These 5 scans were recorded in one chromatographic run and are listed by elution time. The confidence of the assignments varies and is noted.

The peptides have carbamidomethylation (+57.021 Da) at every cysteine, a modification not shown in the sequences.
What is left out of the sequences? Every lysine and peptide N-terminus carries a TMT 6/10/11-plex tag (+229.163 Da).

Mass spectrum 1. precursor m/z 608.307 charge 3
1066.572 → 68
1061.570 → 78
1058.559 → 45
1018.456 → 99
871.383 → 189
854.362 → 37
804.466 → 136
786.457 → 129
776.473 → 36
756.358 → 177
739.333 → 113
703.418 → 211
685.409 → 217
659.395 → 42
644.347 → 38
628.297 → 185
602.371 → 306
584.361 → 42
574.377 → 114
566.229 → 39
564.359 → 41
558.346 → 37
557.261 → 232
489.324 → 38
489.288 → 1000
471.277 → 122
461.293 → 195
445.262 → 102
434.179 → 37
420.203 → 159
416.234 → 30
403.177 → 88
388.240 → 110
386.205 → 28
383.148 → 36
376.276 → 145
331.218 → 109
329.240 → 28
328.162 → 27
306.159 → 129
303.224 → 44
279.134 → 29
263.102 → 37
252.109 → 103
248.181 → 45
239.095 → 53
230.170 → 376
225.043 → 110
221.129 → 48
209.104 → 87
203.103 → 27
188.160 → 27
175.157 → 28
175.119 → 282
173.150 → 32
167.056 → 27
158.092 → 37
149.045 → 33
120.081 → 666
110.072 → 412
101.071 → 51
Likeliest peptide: no reliable match
Measured neutral mass: 1821.899 Da
A peptide near this m/z would explain some peaks: TGTITTFDQAHNMR [z=3] - y1 175.119, y2 306.159, b2 388.240, y3 420.203, b3 489.288, y4 557.261, b4 602.371, y5 628.297, b5 703.418, y6 756.358, b6 804.466, y7 871.383, y8 1018.456

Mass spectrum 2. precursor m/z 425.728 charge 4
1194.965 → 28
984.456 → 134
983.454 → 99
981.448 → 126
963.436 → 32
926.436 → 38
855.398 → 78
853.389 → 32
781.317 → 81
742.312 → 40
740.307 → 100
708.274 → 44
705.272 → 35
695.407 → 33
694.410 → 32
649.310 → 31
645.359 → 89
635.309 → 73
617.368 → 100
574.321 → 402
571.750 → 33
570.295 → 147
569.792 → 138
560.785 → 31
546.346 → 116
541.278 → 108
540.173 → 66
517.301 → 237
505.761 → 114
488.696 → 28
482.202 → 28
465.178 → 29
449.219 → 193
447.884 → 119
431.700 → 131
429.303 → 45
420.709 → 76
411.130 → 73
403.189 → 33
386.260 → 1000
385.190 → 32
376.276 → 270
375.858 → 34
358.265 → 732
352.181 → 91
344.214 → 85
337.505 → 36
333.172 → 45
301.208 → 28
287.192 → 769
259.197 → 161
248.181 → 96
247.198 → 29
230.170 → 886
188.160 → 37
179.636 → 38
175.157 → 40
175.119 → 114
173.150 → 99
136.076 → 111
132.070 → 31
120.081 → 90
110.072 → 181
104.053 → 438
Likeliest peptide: no peptide assigned
Measured neutral mass: 1698.883 Da

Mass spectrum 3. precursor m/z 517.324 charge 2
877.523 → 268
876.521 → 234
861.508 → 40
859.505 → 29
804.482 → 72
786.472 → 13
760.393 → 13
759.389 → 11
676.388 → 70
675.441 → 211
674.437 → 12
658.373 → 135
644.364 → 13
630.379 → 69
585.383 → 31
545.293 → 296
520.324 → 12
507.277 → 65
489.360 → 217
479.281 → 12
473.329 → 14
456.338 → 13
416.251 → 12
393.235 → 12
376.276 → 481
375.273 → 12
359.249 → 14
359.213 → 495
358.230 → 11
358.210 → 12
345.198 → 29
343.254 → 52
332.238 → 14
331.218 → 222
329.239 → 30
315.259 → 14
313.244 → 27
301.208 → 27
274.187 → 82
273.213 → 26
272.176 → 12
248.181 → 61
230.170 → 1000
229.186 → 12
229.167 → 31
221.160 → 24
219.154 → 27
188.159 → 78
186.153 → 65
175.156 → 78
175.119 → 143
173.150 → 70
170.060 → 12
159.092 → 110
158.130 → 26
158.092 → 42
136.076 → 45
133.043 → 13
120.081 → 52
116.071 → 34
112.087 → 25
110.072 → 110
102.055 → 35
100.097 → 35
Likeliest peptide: no confident match
Measured neutral mass: 1032.633 Da

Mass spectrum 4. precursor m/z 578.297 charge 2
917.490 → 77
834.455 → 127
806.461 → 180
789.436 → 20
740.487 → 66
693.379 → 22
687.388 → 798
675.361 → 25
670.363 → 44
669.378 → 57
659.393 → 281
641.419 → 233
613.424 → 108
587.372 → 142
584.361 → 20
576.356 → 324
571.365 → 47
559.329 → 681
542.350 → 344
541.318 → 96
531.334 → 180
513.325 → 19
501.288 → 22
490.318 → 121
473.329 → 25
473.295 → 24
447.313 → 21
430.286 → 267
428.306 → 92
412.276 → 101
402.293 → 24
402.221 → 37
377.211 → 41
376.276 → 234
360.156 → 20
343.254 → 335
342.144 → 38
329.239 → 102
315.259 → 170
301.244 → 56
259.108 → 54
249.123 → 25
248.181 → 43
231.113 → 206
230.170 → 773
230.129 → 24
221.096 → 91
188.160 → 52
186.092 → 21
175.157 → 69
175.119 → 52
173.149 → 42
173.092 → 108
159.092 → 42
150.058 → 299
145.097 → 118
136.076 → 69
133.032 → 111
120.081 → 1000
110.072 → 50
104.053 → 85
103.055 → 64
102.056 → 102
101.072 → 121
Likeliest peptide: no reliable match
Measured neutral mass: 1154.579 Da

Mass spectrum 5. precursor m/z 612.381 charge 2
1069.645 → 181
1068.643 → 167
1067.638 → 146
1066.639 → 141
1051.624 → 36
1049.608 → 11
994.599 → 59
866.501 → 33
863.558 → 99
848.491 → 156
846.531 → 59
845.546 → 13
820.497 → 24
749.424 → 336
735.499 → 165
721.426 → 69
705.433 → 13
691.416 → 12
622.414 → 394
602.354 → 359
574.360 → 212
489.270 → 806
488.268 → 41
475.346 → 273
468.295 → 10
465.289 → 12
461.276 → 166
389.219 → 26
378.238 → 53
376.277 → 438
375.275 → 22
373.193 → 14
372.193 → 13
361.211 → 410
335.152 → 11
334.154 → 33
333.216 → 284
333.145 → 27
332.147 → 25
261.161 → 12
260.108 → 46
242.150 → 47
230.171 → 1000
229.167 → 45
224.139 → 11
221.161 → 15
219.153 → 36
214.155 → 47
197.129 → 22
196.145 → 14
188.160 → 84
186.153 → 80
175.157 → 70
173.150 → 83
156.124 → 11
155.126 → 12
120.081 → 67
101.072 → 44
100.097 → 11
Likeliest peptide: unknown
Measured neutral mass: 1222.747 Da

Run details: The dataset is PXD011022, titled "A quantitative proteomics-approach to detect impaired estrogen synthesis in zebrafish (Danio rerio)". The analysed material came from Danio rerio. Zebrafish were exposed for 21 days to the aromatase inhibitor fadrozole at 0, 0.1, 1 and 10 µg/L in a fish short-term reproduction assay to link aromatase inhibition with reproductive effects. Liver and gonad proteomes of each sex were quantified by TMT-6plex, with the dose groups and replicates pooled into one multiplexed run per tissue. The sample: material: testis; time: 21 days exposure. For digestion, trypsin was used. Measurements were performed with Q Exactive as the instrument.